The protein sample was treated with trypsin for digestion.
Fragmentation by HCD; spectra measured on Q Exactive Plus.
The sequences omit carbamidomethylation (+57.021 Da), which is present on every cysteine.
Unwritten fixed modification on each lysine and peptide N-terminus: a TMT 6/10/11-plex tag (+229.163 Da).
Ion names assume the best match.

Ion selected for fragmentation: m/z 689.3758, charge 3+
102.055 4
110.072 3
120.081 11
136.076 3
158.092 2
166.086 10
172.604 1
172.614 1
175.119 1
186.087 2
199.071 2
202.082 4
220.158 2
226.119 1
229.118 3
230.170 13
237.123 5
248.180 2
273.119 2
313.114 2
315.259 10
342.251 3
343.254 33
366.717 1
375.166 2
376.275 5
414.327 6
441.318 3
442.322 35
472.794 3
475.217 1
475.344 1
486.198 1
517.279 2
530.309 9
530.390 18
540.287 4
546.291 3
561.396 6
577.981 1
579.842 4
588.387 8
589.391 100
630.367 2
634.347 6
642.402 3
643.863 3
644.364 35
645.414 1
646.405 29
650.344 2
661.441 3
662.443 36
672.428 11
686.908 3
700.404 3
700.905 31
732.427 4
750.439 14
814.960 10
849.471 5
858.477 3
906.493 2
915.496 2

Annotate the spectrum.
166.086: y1; 237.123: y2; 472.794: b4(2+); 530.309: b5(2+); 579.842: b6(2+); 644.364: b7(2+); 700.905: b8(2+); 750.439: b9(2+); 814.960: b10(2+); 858.477: b11(2+); 915.496: b12(2+); 849.471: b11-18(2+); 906.493: b12-18(2+); 273.119: int(SNA); 102.055: Imm-E; 120.081: Imm-F; 230.170: whole tag

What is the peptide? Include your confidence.
ELKDDVEIVESNAF
How sure: 0.98

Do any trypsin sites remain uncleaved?
The chain stayed uncut after K3, which makes 1.